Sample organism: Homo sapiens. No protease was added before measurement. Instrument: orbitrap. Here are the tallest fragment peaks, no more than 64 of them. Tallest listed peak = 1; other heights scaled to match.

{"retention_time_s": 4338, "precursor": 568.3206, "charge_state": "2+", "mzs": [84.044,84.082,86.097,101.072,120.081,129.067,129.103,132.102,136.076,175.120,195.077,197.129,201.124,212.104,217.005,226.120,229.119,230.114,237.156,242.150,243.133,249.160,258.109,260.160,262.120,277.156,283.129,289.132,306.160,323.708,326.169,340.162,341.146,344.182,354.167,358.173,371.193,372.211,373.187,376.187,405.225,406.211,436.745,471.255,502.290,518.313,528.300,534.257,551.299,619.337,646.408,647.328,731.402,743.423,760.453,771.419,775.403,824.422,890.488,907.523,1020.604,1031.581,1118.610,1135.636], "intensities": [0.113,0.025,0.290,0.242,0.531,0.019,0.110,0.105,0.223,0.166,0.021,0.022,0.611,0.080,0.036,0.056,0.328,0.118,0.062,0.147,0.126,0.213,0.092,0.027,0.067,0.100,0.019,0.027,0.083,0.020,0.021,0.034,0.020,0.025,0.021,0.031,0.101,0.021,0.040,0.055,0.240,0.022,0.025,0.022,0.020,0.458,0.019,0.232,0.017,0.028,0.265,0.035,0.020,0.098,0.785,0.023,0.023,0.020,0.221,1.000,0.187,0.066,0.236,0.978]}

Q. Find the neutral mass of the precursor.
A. Using (m/z − 1.00728) × 2, the mass is 1134.627 Da.

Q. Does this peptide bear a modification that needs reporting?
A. None to report.

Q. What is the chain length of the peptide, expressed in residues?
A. The peptide is 9 residues long.

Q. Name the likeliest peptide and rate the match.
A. DLFNKLVMR (confidence 99%)

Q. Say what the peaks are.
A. 84.08 is imm. K-NH3 | 86.10 is imm. L/I | 120.08 is imm. F | 175.12 is y1 | 201.12 is a2 | 229.12 is b2 | 262.12 is int(FN) | 289.13 is y2-NH3 | 306.16 is y2 | 323.71 is y5++ | 358.17 is b3-H2O | 376.19 is b3 | 405.23 is y3 | 502.29 is y8-NH3++ | 518.31 is y4 | 646.41 is y5 | 743.42 is y6-NH3 | 760.45 is y6 | 890.49 is y7-NH3 | 907.52 is y7 | 1020.60 is y8 | 1135.64 is precursor

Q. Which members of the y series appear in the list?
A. y1, y2, y3, y4, y5, y6, y7 and y8.

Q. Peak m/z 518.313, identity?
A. m/z 518.313 is due to y4, that is, the last 4 residues (LVMR), charge 1+.

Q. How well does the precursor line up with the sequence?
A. The theoretical value, m/z 568.3183, yields a relative error of +4.1 ppm.